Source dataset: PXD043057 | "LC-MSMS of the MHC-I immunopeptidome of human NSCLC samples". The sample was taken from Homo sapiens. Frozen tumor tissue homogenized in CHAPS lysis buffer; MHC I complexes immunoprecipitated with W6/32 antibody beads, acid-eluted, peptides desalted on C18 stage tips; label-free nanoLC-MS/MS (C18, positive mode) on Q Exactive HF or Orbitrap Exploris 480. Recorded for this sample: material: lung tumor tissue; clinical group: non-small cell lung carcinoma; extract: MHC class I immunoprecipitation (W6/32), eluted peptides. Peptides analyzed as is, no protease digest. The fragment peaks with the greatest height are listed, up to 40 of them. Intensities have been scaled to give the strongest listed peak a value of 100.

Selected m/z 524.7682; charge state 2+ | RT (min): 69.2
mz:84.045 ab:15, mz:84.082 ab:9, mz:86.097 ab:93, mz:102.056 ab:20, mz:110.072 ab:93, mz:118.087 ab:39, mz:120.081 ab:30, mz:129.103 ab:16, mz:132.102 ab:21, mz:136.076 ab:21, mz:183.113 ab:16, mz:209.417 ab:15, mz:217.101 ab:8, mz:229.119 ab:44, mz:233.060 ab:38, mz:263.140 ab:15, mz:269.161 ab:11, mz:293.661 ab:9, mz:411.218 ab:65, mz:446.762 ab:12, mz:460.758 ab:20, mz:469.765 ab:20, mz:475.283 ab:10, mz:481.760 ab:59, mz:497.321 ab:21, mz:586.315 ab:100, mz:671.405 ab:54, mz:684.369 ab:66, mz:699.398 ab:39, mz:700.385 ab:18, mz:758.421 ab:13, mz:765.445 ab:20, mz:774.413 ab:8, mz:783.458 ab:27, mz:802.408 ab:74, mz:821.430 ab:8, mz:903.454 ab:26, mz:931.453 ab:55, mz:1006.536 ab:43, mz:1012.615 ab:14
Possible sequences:
1. RMIGQICEV (prob. 0.98)
Modified residues: none | Elemental formula: C43H77N13O13S2 | Calculated mass: 1047.5205 Da | Precursor error: +1.3 ppm | Intensity explained: 45% | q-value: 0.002 | Taxon: Homo sapiens | Measured neutral mass: 1047.522 Da | Order not fixed by the main ion series: R1-Q5
Assignments: Imm-E-H2O (84.045), Imm-L/I (86.097), Imm-E (102.056), y1 (118.087), y2-H2O (229.119), b5++ (293.661), b5 (586.315), a6 (671.405), b6 (699.398), a7 (774.413), b7 (802.408), a8 (903.454), b8 (931.453)